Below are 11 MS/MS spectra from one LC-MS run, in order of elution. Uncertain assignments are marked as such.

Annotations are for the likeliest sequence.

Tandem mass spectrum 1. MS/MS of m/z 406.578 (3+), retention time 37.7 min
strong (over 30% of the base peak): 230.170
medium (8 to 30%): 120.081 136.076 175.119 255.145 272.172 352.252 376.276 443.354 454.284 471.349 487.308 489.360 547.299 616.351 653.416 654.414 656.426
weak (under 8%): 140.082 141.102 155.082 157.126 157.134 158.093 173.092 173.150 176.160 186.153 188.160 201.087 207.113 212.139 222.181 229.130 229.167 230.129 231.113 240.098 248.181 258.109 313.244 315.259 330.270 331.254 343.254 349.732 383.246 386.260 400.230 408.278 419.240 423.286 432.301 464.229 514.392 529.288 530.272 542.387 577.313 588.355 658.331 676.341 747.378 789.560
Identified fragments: 175.12 (y1 +R), 272.17 (y2 +P), 419.24 (y3 +F), 547.30 (y4 +Q), 676.34 (y5 +E), 747.38 (y6 +A), 471.35 (b2 +K(tmt)L), 542.39 (b3 +A), 158.09 (y1-17), 255.15 (y2-17), 529.29 (y4-18), 530.27 (y4-17), 658.33 (y5-18), 653.42 (b4-18), 330.27 (a1), 443.35 (a2), 514.39 (a3), 120.08 (imm(F)), 230.17 (intact tag)
Peptide call: K(tmt)LAEQFPR, 85%; or (tmt)-KLAEQFPR, 10%
Observed mass: 1216.712 Da

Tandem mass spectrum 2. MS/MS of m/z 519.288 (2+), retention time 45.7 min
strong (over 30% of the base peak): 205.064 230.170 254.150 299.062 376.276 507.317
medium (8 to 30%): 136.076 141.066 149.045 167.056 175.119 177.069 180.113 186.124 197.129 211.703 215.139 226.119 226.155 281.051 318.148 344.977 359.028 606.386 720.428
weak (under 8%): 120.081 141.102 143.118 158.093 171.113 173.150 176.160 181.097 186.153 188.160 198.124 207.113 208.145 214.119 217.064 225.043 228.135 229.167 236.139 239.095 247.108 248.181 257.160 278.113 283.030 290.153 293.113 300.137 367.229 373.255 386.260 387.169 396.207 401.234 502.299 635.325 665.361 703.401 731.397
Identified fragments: 376.28 (y1 +K(tmt)), 507.32 (y2 +M), 606.39 (y3 +V), 720.43 (y4 +N), 205.06 (b2 +M(ox)G), 318.15 (b3 +I), 703.40 (y4-17), 141.07 (b2-64), 254.15 (b3-64), 300.14 (b3-18), 177.07 (a2), 290.15 (a3), 230.17 (intact tag)
Peptide call: M(ox)GINVMK(tmt), 99%
Observed mass: 1036.561 Da

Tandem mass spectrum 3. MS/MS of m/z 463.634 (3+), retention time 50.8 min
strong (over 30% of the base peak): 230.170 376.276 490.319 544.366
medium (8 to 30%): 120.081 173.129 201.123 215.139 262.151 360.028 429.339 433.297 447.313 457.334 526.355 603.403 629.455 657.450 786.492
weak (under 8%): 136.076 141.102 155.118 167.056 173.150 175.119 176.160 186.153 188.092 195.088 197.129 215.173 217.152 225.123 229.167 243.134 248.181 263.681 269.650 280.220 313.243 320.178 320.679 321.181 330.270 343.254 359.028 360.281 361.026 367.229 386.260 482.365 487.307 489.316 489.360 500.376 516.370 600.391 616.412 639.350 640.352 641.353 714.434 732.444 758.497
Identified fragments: 376.28 (y1 +K(tmt)), 433.30 (y2 +G), 217.15 (y2(2+)), 490.32 (y3 +G), 603.40 (y4 +L), 732.44 (y5 +E), 457.33 (b2 +K(tmt)V), 544.37 (b3 +S), 657.45 (b4 +L), 786.49 (b5 +E), 714.43 (y5-18), 526.36 (b3-18), 263.68 (b3-18(2+)), 330.27 (a1), 429.34 (a2), 516.37 (a3), 629.46 (a4), 758.50 (a5), 173.13 (int(SL-28)), 201.12 (int(SL)), 215.14 (int(LE-28)), 225.12 (int(LE-18)), 243.13 (int(LE)), 230.17 (intact tag)
Peptide call: K(tmt)VSLELGGK(tmt), 95%
Observed mass: 1387.880 Da

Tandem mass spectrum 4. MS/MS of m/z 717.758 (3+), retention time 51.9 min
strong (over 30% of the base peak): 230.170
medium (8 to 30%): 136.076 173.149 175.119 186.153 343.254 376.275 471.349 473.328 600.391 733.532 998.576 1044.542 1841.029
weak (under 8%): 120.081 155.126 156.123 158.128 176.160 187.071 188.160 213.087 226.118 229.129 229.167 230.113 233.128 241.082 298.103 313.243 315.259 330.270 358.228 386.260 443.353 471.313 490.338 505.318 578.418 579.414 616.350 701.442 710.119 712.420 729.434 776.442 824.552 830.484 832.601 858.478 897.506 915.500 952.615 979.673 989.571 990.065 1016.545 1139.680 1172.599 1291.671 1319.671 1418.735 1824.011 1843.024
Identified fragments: 376.28 (y1 +K(tmt)), 733.53 (y2 +K(tmt)), 832.60 (y3 +V), 979.67 (y4 +F), 490.34 (y4(2+)), 776.44 (y9(2+)), 897.51 (y11(2+) +LE), 471.35 (b2 +K(tmt)L), 600.39 (b3 +E), 729.43 (b4 +E), 858.48 (b5 +E), 915.50 (b6 +G), 1044.54 (b7 +E), 1172.60 (b8 +Q), 1319.67 (b9 +F), 1418.74 (b10 +V), 330.27 (a1), 443.35 (a2), 701.44 (a4), 830.48 (a5), 1016.55 (a7), 1291.67 (a9), 120.08 (imm(F)), 230.17 (intact tag)
Peptide call: K(tmt)LEEEGEQFVK(tmt)K(tmt), 90%; or (tmt)-KLEEEGEQFVK(tmt)K(tmt), 10%
Observed mass: 2150.252 Da

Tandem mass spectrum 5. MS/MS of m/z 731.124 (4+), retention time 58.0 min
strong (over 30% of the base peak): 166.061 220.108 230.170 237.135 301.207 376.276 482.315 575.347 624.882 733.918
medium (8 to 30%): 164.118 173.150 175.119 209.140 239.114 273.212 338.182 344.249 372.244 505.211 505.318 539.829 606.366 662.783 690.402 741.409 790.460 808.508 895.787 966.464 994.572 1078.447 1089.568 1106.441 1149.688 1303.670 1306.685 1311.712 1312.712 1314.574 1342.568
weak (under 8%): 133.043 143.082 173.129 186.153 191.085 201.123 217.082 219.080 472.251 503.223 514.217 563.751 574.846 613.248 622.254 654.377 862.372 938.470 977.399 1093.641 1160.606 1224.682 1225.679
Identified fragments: 376.28 (y1 +K(tmt)), 505.32 (y2 +E), 606.37 (y3 +T), 482.32 (y4(2+) +K(tmt)), 539.83 (y5(2+) +D), 1149.69 (y6 +A), 575.35 (y6(2+)), 624.88 (y7(2+) +V), 690.40 (y8(2+) +M), 733.92 (y9(2+) +S), 790.46 (y10(2+) +L), 895.79 (y19(3+)), 237.14 (b2 +VH), 338.18 (b3 +T), 966.46 (b8), 563.75 (b9(2+) +C(cam)), 1342.57 (b11 +SE), 662.78 (b11-18(2+)), 209.14 (a2), 938.47 (a8), 1314.57 (a11), 173.13 (int(TV-28)), 191.09 (int(SM-28)), 201.12 (int(TV)), 217.08 (int(SE)), 219.08 (int(SM)), 239.11 (int(HT)), 472.25 (int(TVRD)), 133.04 (imm(C(cam))), 230.17 (intact tag)
Peptide call: VHTVRDEEC(cam)SELSMVADK(tmt)TEK(tmt), 99%
Observed mass: 2920.467 Da

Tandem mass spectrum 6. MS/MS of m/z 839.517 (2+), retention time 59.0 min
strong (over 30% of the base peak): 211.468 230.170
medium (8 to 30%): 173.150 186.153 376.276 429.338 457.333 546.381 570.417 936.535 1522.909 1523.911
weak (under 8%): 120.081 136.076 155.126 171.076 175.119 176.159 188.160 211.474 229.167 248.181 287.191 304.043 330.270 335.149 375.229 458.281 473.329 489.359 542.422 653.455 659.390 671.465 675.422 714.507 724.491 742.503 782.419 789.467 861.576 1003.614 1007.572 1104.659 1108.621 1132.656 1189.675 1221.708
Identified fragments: 376.28 (y1 +K(tmt)), 489.36 (y2 +L), 546.38 (y3 +G), 675.42 (y4 +E), 789.47 (y5 +N), 936.54 (y6 +F), 1007.57 (y7 +A), 1108.62 (y8 +T), 1221.71 (y9 +I), 457.33 (b2 +K(tmt)V), 570.42 (b3 +I), 671.47 (b4 +T), 742.50 (b5 +A), 1003.61 (b7 +FN), 1132.66 (b8 +E), 1189.68 (b9 +G), 653.46 (b4-18), 724.49 (b5-18), 330.27 (a1), 429.34 (a2), 542.42 (a3), 714.51 (a5), 1104.66 (a8), 120.08 (imm(F)), 230.17 (intact tag)
Peptide call: K(tmt)VITAFNEGLK(tmt), 98%
Observed mass: 1677.019 Da

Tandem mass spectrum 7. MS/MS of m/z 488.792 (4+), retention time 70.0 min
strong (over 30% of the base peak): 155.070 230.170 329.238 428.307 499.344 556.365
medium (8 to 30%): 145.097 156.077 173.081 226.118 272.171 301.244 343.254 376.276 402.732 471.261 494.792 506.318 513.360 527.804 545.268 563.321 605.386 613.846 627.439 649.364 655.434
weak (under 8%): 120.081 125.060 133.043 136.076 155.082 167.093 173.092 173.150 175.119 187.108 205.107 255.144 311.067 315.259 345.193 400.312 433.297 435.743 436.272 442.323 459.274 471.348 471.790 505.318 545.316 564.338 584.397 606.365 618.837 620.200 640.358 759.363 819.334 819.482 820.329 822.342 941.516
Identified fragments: 156.08 (y1 +H), 435.74 (y4(2+) +H(cam)K(tmt)Y), 941.52 (y5 +A), 471.26 (y5(2+)), 527.80 (y6(2+) +L), 563.32 (y7(2+) +A), 613.85 (y8(2+) +T), 649.36 (y9(2+) +A), 329.24 (b1 +(tmt)-V), 428.31 (b2 +V), 499.34 (b3 +A), 556.37 (b4 +G), 655.43 (b5 +V), 640.36 (y9-18(2+)), 301.24 (a1), 400.31 (a2), 471.35 (a3), 627.44 (a5), 145.10 (int(AT-28)), 155.08 (int(AT-18)), 173.09 (int(AT)), 136.08 (imm(Y)), 230.17 (intact tag)
Peptide call: (tmt)-VVAGVATALAH(cam)K(tmt)YH, 70%
Observed mass: 1951.139 Da

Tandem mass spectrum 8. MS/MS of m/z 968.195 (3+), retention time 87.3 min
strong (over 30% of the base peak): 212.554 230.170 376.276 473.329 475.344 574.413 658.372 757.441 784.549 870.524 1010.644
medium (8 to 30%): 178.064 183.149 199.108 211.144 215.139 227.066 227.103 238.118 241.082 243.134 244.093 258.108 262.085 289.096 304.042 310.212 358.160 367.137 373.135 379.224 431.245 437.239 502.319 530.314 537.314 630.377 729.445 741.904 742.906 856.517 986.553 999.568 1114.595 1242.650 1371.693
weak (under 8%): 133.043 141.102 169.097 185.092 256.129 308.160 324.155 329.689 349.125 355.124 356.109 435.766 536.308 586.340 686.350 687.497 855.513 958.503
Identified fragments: 376.28 (y1 +K(tmt)), 658.37 (b4), 757.44 (b5 +V), 530.31 (y3-18), 230.17 (intact tag)
Peptide call: (tmt)-LEADVSGRPPPTMEWTK(tmt)DGK(tmt) via the M+1 peak, 35%; or (tmt)-RIISGGGEGEVRVWQVGC(cam)QTQK(tmt), 5%
Observed mass: 2901.563 Da (M+1 peak)

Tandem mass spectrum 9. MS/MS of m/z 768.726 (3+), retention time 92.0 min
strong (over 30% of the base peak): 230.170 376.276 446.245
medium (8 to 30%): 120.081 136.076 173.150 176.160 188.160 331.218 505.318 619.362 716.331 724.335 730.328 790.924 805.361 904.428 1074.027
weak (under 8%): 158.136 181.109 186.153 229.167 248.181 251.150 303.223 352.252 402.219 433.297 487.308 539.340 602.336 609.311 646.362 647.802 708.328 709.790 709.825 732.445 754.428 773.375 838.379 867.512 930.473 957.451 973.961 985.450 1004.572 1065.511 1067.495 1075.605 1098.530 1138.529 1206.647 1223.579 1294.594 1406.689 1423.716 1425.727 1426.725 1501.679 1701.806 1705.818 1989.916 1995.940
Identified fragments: nothing assigned
Peptide call: no peptide assigned
Observed mass: 2303.156 Da

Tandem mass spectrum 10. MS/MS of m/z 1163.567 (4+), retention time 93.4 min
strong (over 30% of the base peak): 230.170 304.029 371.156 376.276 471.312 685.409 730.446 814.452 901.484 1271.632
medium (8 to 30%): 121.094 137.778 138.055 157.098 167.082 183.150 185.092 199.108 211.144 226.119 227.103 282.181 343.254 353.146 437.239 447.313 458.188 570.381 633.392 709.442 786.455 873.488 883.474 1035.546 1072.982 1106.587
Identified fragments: 376.28 (y1 +K(tmt)), 447.31 (y2 +A), 633.39 (y3 +W), 730.45 (y4 +P), 1035.55 (y7 +SSM), 1106.59 (y8 +A), 1072.98 (y16(2+)), 343.25 (b1 +(tmt)-I), 471.31 (b2 +Q), 570.38 (b3 +V), 685.41 (b4 +D), 814.45 (b5 +E), 901.48 (b6 +S), 1271.63 (b10), 883.47 (b6-18), 786.46 (a5), 873.49 (a6), 157.10 (int(SP-28)), 167.08 (int(SP-18)), 183.15 (int(PL-28)), 185.09 (int(SP)), 199.11 (int(PE-28)), 211.14 (int(PL)), 226.12 (int(QP)), 227.10 (int(PE)), 282.18 (int(PLA)), 371.16 (int(PSAD)), 437.24 (int(PEPL)), 230.17 (intact tag)
Peptide call: (tmt)-IQVDESPSADLLGSPEPLATQQPQEEEEHC(cam)ASSMPWAK(tmt) via the M+1 peak, 90%
Observed mass: 4650.239 Da (M+1 peak)

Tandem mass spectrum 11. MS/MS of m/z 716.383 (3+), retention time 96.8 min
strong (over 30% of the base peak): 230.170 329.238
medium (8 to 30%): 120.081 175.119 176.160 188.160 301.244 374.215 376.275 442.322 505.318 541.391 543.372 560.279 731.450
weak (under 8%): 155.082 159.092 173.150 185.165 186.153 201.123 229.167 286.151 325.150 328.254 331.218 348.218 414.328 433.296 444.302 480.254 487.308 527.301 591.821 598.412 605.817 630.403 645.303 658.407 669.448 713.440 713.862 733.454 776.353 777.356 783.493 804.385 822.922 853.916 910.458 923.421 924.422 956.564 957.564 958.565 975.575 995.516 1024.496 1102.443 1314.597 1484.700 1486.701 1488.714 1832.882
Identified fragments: 376.28 (y1 +K(tmt)), 505.32 (y2 +E), 329.24 (b1 +(tmt)-V), 442.32 (b2 +L), 541.39 (b3 +V), 598.41 (b4 +G), 669.45 (b5 +A), 783.49 (b6 +N), 487.31 (y2-18), 301.24 (a1), 414.33 (a2), 120.08 (imm(F)), 230.17 (intact tag)
Peptide call: (tmt)-VLVGANFEEVAFDEK(tmt) with a sodium ion in place of a proton (+21.982 Da); the site is not settled, 90%
Observed mass: 2146.127 Da

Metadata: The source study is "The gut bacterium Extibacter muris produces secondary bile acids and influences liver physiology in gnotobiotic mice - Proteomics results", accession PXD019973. The specimen is from Mus musculus. The sample: material: liver. The peptides result from digestion with trypsin. Instrument = Q Exactive HF.